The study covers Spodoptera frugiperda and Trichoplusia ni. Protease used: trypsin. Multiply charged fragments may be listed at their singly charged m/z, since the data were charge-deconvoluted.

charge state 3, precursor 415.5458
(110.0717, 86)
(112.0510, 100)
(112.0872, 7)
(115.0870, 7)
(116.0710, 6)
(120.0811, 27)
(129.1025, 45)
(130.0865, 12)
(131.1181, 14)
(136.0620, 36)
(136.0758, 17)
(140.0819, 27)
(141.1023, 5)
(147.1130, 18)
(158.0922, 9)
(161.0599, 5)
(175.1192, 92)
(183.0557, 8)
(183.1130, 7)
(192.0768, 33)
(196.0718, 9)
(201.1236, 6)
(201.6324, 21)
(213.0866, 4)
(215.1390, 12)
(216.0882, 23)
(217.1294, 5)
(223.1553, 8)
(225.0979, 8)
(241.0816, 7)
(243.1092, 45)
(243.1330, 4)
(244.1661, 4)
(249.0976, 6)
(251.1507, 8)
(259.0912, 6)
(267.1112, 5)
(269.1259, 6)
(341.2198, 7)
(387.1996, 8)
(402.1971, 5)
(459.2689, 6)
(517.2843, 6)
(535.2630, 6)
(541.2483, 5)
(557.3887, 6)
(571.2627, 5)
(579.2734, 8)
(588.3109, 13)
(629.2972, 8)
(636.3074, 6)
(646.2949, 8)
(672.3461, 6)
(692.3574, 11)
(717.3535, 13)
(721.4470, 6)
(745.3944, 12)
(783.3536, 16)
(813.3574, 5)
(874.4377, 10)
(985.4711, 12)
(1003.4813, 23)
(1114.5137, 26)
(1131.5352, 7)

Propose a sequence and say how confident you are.
LQEEVEDARR, confident, 99%

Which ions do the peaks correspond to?
immonium R-NH3 112.0872
y1-NH3 158.0922
y1 175.1192
y3 2+ 201.6324
y4 517.2843
y5-NH3 629.2972
y6 745.3944
y7 874.4377
y8-H2O 985.4711
y8 1003.4813
y9-NH3 1114.5137
y9 1131.5352

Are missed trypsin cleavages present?
1, on the C-terminal side of R9.

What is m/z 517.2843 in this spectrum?
At m/z 517.2843 the ion is y4, which denotes the last 4 residues (DARR), charge 1+.

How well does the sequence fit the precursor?
Referenced to the computed m/z of 415.5458, the error is -0.1 ppm.